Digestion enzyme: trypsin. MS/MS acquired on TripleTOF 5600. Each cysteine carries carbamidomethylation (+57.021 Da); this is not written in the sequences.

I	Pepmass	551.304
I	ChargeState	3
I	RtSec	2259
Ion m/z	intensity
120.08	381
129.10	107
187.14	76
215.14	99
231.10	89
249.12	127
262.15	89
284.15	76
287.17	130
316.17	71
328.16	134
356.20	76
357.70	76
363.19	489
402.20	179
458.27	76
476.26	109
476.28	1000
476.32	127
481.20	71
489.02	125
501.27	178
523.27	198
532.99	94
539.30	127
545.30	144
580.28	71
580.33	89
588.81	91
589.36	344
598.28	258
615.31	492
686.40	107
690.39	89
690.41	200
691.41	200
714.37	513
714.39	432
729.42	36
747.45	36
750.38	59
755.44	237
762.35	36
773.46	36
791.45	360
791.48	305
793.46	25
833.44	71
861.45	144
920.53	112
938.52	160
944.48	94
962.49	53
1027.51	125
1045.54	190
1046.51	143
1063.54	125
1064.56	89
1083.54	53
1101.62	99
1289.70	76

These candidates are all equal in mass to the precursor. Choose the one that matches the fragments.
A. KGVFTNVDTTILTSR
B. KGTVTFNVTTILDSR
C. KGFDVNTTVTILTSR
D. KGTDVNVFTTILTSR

D
Number of matched b and y ions: 11 for A, 2 for B, 9 for C and 18 for D.

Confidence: 0.99
Annotation:
int(TI): 215.14
y2: 262.15
b3: 287.17
b7++: 357.70
y3: 363.19
b4: 402.20
y4-H2O: 458.27
y4: 476.28
b5: 501.27
b10-H2O++: 523.27
p-H2O+++: 545.30
b11++: 588.81
y5: 589.36
b6-NH3: 598.28
b6: 615.31
y6: 690.41
b7: 714.39
y7-H2O: 773.46
y7: 791.45
b8: 861.45
y8-H2O: 920.53
y8: 938.52
b9-H2O: 944.48
b9: 962.49
b10-H2O: 1045.54
b10-NH3: 1046.51
b10: 1063.54
b12: 1289.70